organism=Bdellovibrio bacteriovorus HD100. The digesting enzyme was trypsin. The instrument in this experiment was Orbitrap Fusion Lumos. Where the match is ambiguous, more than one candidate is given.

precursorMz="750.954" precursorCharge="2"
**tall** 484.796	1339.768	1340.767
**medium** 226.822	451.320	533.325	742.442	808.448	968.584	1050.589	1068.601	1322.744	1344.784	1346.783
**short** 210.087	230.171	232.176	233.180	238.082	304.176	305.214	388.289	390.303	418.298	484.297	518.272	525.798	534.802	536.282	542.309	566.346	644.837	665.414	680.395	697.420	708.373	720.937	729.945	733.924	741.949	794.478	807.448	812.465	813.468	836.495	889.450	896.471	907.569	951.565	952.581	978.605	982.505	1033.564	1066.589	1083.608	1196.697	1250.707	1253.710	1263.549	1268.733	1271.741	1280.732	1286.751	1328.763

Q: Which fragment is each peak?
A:
451.32 y_1
566.35 y_2
665.41 y_3
968.58 y_5
484.80 y_5 2+
1083.61 y_6
542.31 y_6 2+
418.30 b_1
533.33 b_2
680.40 b_3
836.50 b_4
1050.59 b_6
525.80 b_6 2+
951.57 y_5-NH3
1066.59 y_6-NH3
1033.56 b_6-NH3
390.30 a_1
741.95 p-H2O 2+
742.44 p-NH3 2+
518.27 internal DFRV
305.21 intact tag

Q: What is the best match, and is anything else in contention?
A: [TMTpro]-LDFRVDK[TMTpro]
P(correct): 0.99

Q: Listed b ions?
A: b1, b2, b3, b4 and b6.

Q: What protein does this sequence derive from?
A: Large ribosomal subunit protein uL1 (rplA, Q6MJ04), residues 159 to 165.